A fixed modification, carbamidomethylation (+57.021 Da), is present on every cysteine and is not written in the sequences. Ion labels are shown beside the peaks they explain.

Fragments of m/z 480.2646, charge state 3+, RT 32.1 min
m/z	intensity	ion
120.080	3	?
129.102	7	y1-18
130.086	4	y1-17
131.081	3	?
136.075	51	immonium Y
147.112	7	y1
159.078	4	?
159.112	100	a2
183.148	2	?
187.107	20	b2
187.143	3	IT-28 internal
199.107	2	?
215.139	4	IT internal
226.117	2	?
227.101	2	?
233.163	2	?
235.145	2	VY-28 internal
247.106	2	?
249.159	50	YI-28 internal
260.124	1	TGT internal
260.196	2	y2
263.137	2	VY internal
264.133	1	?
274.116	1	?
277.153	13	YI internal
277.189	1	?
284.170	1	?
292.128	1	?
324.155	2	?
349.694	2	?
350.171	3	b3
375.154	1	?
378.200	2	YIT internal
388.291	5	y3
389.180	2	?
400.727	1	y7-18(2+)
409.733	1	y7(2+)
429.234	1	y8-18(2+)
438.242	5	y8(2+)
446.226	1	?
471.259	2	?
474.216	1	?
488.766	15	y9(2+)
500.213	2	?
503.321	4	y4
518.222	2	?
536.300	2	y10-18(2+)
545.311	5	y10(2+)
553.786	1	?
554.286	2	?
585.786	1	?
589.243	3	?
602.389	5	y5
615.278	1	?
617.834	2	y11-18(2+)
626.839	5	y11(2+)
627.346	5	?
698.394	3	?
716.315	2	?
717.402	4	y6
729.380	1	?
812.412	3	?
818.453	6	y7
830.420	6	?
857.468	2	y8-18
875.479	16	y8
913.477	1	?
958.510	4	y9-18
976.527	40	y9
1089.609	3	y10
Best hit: SVYITGTDVDKLK, high, 99%
Formula: C64H107N15O22 | Error: +0.3 ppm | Share of listed intensity explained: 85% | Taxon: Caenorhabditis elegans

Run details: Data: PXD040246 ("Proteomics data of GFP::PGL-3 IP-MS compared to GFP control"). Species of origin: Caenorhabditis elegans. Sample conditions: material: embryos; treatment: heat stress (26 °C); extract: GFP-Trap immunoprecipitation. Proteins were cut into peptides with trypsin. Run on Orbitrap Exploris 480, fragmented with HCD.